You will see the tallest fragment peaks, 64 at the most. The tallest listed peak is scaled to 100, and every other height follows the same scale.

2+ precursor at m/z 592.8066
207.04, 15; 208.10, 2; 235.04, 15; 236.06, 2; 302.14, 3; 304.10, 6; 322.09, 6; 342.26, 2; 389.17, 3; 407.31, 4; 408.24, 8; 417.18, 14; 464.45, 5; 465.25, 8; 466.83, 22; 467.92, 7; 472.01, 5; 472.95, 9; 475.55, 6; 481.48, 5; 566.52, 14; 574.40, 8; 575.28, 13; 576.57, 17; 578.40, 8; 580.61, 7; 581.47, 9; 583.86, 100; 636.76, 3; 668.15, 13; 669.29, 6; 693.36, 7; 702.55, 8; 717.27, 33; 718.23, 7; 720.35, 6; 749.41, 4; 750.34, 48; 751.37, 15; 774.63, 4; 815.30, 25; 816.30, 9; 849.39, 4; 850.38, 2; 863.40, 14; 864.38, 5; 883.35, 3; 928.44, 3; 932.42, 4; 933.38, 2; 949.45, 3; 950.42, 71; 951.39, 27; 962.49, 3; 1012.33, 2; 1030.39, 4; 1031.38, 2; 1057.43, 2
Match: SFSLGDIYFK[Label:13C(6)15N(2)]
How sure: firm, 99%
Modifications: a heavy SILAC label on K10
Formula: C51[13C]6H81N9[15N]2O16
Mass error: -1.5 ppm
Bond coverage: 8 of 9
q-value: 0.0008
Source protein: Cation-independent mannose-6-phosphate receptor (IGF2R, P11717)
Position in protein: 2147-2156
Organism: Homo sapiens
Precursor neutral mass: 1183.599 Da
Fragment matches:
207.04, 15 = a2; 208.10, 2 = ?; 235.04, 15 = b2; 236.06, 2 = ?; 302.14, 3 = y2; 304.10, 6 = b3-H2O; 322.09, 6 = b3; 342.26, 2 = ?; 389.17, 3 = ?; 407.31, 4 = a4; 408.24, 8 = ?; 417.18, 14 = b4-H2O; 464.45, 5 = ?; 465.25, 8 = y3; 466.83, 22 = y8-H2O²⁺; 467.92, 7 = ?; 472.01, 5 = ?; 472.95, 9 = ?; 475.55, 6 = ?; 481.48, 5 = ?; 566.52, 14 = ?; 574.40, 8 = ?; 575.28, 13 = ?; 576.57, 17 = ?; 578.40, 8 = y4; 580.61, 7 = ?; 581.47, 9 = ?; 583.86, 100 = p-H2O²⁺; 636.76, 3 = ?; 668.15, 13 = ?; 669.29, 6 = ?; 693.36, 7 = y5; 702.55, 8 = ?; 717.27, 33 = ?; 718.23, 7 = ?; 720.35, 6 = b7; 749.41, 4 = ?; 750.34, 48 = y6; 751.37, 15 = y6 M+1; 774.63, 4 = ?; 815.30, 25 = ?; 816.30, 9 = ?; 849.39, 4 = ?; 850.38, 2 = ?; 863.40, 14 = y7; 864.38, 5 = y7 M+1; 883.35, 3 = b8; 928.44, 3 = ?; 932.42, 4 = y8-H2O; 933.38, 2 = ?; 949.45, 3 = ?; 950.42, 71 = y8; 951.39, 27 = y8 M+1; 962.49, 3 = ?; 1012.33, 2 = b9-H2O; 1030.39, 4 = b9; 1031.38, 2 = b9 M+1; 1057.43, 2 = ?

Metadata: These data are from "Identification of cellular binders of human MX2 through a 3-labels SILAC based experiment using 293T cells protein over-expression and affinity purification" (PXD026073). Taxon: Homo sapiens. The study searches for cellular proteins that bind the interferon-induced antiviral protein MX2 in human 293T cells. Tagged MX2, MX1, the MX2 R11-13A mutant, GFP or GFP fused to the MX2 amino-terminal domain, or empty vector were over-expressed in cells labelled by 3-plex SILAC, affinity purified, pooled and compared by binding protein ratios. The sample: strain: 293T; material: cell lysate; extract: streptavidin affinity purification. The digesting enzyme was trypsin. Spectrometer: LTQ Orbitrap Velos. MS2 resolution: low (0.5 m/z tolerance).